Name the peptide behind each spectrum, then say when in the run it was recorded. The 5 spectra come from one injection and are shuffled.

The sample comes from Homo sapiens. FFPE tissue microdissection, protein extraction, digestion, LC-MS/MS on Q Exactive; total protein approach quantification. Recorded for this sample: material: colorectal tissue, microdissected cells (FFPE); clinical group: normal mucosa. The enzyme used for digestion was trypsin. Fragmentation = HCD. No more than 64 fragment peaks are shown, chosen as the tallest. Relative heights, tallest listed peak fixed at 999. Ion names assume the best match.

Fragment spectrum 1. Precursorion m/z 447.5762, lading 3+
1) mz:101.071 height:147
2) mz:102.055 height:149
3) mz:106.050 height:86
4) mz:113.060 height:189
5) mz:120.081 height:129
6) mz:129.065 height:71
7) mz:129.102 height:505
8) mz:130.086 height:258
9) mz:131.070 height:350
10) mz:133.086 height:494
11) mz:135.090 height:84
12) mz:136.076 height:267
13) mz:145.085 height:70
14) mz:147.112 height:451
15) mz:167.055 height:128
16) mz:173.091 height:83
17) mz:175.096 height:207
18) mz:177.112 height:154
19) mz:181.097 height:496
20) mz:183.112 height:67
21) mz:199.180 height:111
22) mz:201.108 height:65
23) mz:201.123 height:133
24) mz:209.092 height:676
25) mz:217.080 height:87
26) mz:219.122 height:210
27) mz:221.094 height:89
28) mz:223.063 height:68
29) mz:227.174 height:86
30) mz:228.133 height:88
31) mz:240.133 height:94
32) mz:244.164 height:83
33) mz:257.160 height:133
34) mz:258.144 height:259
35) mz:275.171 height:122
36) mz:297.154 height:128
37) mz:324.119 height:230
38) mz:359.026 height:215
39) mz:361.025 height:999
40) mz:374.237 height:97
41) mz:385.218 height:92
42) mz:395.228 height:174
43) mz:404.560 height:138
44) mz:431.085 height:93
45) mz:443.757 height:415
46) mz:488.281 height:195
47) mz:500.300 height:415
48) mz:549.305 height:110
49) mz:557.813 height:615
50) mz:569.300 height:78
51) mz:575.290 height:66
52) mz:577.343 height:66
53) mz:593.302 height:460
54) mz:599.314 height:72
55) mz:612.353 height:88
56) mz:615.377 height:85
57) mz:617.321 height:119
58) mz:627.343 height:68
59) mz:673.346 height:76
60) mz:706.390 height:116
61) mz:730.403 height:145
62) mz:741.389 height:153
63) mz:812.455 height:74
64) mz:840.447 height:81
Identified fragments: 147.112 -> y1 +K; 275.171 -> y2 +Q; 374.237 -> y3 +V; 488.281 -> y4 +N; 617.321 -> y5 +E; 730.403 -> y6 +L; 443.757 -> y7 2+ +R; 500.300 -> y8 2+ +L; 557.813 -> y9 2+ +D; 404.560 -> y10 3+ +P; 129.102 -> y1-H2O; 130.086 -> y1-NH3; 257.160 -> y2-H2O; 258.144 -> y2-NH3; 599.314 -> y5-H2O; 549.305 -> y9-NH3 2+; 209.092 -> b2-H2O; 324.119 -> b3-H2O; 593.302 -> b5-H2O; 297.154 -> b5-H2O 2+; 706.390 -> b6-H2O; 102.055 -> a1; 228.133 -> internal VQ; 385.218 -> internal DLR; 101.071 -> Q immonium
Possible identities:
  EPDLRLENVQK: 99%
Eluted at 86.6 min

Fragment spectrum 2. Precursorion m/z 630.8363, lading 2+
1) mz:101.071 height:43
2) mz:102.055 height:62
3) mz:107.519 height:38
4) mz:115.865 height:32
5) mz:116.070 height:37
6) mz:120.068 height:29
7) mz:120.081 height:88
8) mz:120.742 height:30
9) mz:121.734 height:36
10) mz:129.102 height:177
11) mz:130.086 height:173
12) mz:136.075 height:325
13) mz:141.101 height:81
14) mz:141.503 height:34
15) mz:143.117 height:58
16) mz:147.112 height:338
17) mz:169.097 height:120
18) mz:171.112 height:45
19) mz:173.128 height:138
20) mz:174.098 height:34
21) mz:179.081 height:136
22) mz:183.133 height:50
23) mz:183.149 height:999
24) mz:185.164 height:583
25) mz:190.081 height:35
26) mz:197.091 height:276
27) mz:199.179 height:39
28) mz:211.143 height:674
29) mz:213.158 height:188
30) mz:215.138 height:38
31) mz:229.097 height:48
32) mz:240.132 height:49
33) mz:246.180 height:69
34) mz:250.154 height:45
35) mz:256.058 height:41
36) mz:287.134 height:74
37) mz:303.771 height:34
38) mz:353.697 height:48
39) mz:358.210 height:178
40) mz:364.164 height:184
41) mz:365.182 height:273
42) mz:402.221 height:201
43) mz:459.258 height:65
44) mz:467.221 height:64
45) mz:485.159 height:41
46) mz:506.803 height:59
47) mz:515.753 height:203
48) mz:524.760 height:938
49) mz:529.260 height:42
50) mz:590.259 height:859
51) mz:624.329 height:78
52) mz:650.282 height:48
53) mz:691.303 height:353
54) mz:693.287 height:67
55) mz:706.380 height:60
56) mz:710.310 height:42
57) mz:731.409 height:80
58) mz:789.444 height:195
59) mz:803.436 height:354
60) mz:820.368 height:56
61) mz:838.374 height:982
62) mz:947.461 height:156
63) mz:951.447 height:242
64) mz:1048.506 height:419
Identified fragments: 147.112 -> y1 +K; 364.164 -> y3 +C[+57.0215]G; 590.259 -> y5 +PQ[+0.9840]; 691.303 -> y6 +T; 838.374 -> y7 +F; 951.447 -> y8 +L; 1048.506 -> y9 +P; 524.760 -> y9 2+; 213.158 -> b2 +VI; 129.102 -> y1-H2O; 130.086 -> y1-NH3; 820.368 -> y7-H2O; 467.221 -> y8-H2O 2+; 515.753 -> y9-H2O 2+; 185.164 -> a2; 183.149 -> internal IP-CO; 211.143 -> internal IP; 358.210 -> internal PLF; 459.258 -> internal PLFT; 120.081 -> F immonium
Possible identities:
  VIPLFTPQ[+0.9840]C[+57.0215]GK: 99%
Eluted at 137.2 min

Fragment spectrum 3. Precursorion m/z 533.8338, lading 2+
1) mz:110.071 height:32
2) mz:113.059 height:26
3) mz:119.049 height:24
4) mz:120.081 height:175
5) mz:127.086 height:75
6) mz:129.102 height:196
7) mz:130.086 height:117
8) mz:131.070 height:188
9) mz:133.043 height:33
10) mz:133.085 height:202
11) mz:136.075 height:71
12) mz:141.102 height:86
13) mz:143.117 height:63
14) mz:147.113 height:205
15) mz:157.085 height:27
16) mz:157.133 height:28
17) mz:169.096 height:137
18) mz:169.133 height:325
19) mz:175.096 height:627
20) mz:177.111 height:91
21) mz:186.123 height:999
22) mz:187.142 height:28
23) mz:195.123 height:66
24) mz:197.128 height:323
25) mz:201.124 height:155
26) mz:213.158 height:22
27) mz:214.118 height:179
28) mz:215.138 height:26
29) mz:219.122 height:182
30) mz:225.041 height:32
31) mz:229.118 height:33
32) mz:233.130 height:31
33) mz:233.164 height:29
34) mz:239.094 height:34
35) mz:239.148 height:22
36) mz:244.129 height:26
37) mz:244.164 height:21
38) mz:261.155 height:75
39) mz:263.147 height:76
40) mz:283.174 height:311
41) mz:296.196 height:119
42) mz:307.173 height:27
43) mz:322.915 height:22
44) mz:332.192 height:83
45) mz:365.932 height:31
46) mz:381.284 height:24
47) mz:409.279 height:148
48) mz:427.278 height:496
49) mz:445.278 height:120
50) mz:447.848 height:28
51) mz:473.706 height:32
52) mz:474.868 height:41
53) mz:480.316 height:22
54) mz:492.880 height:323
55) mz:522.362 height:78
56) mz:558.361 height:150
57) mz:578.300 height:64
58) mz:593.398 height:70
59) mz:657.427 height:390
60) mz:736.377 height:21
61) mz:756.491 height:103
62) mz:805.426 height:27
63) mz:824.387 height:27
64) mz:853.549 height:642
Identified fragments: 147.113 -> y1 +K; 261.155 -> y2 +N; 332.192 -> y3 +A; 445.278 -> y4 +L; 558.361 -> y5 +L; 657.427 -> y6 +V; 756.491 -> y7 +V; 853.549 -> y8 +P; 427.278 -> y8 2+; 214.118 -> b2 +NV; 129.102 -> y1-H2O; 130.086 -> y1-NH3; 244.129 -> y2-NH3; 186.123 -> a2; 283.174 -> a3; 169.133 -> internal VP-CO; 197.128 -> internal VP; 213.158 -> internal VL; 296.196 -> internal VPV; 409.279 -> internal PVVL; 522.362 -> internal PVVLL; 593.398 -> internal PVVLLA
Possible identities:
  NVPVVLLANK: 99%
Eluted at 119.4 min

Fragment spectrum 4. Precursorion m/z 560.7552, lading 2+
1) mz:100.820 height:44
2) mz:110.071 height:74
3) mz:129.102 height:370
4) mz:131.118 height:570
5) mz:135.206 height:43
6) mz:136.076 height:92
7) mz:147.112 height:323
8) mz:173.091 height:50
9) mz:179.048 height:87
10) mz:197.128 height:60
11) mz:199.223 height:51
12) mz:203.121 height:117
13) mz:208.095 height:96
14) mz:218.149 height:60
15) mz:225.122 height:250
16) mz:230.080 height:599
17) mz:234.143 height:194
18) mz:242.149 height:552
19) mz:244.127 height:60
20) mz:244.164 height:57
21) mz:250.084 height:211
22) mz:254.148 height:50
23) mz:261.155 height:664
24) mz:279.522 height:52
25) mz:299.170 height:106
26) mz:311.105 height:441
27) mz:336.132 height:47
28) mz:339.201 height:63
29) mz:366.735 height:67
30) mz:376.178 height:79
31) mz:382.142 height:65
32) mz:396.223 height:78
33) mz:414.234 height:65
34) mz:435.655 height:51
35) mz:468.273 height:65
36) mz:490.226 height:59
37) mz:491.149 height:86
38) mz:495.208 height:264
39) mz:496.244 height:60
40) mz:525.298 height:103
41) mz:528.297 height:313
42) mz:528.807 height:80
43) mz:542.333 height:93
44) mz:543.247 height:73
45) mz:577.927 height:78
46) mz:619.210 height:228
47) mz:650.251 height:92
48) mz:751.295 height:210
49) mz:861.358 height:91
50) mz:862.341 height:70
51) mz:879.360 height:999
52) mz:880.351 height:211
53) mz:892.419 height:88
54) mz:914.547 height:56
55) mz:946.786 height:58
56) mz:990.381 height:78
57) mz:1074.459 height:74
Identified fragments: 147.112 -> y1 +K; 261.155 -> y2 +N; 376.178 -> y3 +N[+0.9840]; 490.226 -> y4 +N; 650.251 -> y5 +C[+57.0215]; 751.295 -> y6 +T; 879.360 -> y8 +GA; 242.149 -> b2 +LQ; 299.170 -> b3 +G; 129.102 -> y1-H2O; 244.127 -> y2-NH3; 861.358 -> y8-H2O; 862.341 -> y8-NH3; 990.381 -> y9-NH3; 495.208 -> y9-H2O 2+; 225.122 -> b2-NH3; 173.091 -> internal AT
Possible identities:
  LQGATC[+57.0215]NN[+0.9840]NK: 95%
Eluted at 21.3 min

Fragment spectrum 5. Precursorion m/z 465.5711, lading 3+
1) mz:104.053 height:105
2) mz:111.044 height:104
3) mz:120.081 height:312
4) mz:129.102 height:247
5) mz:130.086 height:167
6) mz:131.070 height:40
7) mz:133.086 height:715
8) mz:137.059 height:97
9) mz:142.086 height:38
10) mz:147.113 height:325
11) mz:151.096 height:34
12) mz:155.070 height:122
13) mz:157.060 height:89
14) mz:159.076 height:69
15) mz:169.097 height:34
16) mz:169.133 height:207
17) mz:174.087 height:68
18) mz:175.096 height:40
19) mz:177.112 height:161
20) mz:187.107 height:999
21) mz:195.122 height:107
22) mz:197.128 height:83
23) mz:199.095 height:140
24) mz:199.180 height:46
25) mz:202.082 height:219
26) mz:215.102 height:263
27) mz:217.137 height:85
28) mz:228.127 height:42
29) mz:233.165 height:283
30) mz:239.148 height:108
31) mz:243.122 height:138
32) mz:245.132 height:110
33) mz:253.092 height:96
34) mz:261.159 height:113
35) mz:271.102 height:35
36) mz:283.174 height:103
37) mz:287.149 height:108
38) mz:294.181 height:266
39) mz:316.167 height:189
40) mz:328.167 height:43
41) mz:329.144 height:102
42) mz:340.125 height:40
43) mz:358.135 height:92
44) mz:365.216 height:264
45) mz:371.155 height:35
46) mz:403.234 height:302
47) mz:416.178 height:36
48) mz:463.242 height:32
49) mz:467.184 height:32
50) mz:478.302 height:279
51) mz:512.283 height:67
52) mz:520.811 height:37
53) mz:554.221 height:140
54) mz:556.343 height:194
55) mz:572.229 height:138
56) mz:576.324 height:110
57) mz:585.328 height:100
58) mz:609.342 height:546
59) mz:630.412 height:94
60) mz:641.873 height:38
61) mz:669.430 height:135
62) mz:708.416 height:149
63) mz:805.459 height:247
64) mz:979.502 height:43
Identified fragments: 147.113 -> y1 +K; 294.181 -> y2 +F; 365.216 -> y3 +A; 478.302 -> y4 +L; 609.342 -> y5 +M; 708.416 -> y6 +V; 805.459 -> y7 +P; 403.234 -> y7 2+; 215.102 -> b2 +DV; 329.144 -> b3 +N; 416.178 -> b4 +S; 129.102 -> y1-H2O; 130.086 -> y1-NH3; 572.229 -> b6-H2O; 187.107 -> a2; 169.133 -> internal PV-CO; 174.087 -> internal NS-CO; 197.128 -> internal PV; 202.082 -> internal NS; 217.137 -> internal ML-CO; 245.132 -> internal ML; 316.167 -> internal MLA; 328.167 -> internal PVM; 104.053 -> M immonium; 120.081 -> F immonium
Possible identities:
  DVNSSSPVMLAFK: 99%
Eluted at 153.2 min